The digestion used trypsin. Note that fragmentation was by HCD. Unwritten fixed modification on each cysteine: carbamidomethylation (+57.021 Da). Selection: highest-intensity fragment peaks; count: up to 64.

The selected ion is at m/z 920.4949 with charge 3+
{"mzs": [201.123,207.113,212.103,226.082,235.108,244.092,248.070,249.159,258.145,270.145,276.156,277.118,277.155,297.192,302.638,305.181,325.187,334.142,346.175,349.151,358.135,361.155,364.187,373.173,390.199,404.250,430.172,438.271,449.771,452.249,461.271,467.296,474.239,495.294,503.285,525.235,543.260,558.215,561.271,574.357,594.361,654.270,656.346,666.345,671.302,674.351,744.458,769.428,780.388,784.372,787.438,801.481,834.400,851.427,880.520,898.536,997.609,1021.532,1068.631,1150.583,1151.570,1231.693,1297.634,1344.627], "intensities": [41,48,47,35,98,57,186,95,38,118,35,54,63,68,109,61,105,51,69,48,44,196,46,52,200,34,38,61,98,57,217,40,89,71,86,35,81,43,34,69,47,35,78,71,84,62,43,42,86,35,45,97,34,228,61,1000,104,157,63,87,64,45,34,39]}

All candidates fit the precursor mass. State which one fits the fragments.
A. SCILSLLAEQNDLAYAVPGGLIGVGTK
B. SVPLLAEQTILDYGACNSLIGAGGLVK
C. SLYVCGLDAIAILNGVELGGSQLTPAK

Choice A (SCILSLLAEQNDLAYAVPGGLIGVGTK). b and y ions matched: 17 for A, 0 for B and 2 for C.

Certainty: confident, 99%
Matched peaks: 898.54 = y10; 461.27 = y5; 361.16 = b3; 248.07 = b2; 325.19 = internal AVPG; 997.61 = y11; 235.11 = internal AY; 449.77 = y10^2; 801.48 = y9; 474.24 = b4; 543.26 = b5-H2O; 656.35 = b6-H2O; 495.29 = internal PGGLIG; 574.36 = y6; 1068.63 = y12; 674.35 = b6; 305.18 = y3; 880.52 = y10-H2O; 438.27 = internal PGGLI; 207.11 = internal AY-CO; 212.10 = internal PGG; 1231.69 = y13; 787.44 = b7; 358.14 = internal QND; 744.46 = y8; 769.43 = b7-H2O; 201.12 = internal LS; 258.15 = internal VGT; 404.25 = y4; 561.27 = b5